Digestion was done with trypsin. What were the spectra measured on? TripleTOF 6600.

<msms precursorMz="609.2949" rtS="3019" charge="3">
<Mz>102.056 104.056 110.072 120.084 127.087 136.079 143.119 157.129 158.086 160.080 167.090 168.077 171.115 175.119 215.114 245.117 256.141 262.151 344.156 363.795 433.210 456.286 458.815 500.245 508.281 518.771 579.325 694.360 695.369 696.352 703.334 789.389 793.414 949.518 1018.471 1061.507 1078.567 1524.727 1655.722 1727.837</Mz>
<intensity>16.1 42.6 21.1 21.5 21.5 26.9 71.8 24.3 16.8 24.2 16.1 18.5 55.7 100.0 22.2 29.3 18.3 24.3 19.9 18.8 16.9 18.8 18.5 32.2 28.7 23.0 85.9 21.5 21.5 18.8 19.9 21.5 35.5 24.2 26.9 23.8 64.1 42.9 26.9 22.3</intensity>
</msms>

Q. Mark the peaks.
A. 175.12 (y(1)+); 262.15 (y(2)+); 508.28 (y(4)+); 579.33 (y(5)+); 694.36 (y(6)+); 793.41 (y(7)+); 949.52 (y(8)+); 1078.57 (y(9)+); 1524.73 (y(13)+); 171.12 (b(2)+); 703.33 (y(12)-H2O++); 143.12 (a(2)+); 433.21 (int VDAF); 500.25 (int DERV); 102.06 (immonium E); 120.08 (immonium F)

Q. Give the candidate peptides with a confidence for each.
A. VAMTETDERVDAFVSR, 99%

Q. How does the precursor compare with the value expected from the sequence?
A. Computed m/z 609.2965, giving -2.6 ppm error.

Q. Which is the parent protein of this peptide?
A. PLP-dependent aminotransferases (Cgl1103, Q8NRE6), residues 350 to 365.

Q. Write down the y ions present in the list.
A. y1, y2, y4, y5, y6, y7, y8, y9 and y13.